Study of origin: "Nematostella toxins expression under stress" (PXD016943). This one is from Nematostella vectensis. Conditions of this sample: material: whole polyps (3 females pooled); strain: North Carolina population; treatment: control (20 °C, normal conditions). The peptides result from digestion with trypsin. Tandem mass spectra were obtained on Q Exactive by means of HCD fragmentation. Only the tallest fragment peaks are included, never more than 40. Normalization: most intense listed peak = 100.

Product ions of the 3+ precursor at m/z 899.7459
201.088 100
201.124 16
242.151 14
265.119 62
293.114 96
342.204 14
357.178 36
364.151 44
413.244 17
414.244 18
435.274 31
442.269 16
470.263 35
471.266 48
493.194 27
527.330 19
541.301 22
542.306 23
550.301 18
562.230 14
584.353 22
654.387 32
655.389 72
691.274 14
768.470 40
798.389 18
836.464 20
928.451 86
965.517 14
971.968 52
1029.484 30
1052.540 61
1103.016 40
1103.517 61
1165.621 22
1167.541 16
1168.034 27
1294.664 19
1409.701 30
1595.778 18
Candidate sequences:
1) AEYEFDSPYWDEISESAKDFIR (prob. 99%)
Mods: none | Monoisotopic mass: 2696.1918 Da | Intensity explained: 69% | Bond coverage: 15 of 21 | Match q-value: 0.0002 | Stretches of unproven order: A1-E2, P8-Y9, S16-K18, F20-R22
Explained peaks: 435.274: y3, 550.301: y4, 836.464: y7, 965.517: y8, 1052.540: y9, 1165.621: y10, 1294.664: y11, 1409.701: y12, 1595.778: y13, 798.389: y13++, 928.451: y15++, 971.968: y16++, 1029.484: y17++, 1103.016: y18++, 1167.541: y19++, 201.088: b2, 364.151: b3, 493.194: b4, 201.124: int(IS), 265.119: int(EY-CO), 293.114: int(EY), 562.230: int(PYWD), 691.274: int(PYWDE), 1103.517: y18++ isotope, 1168.034: y19++ isotope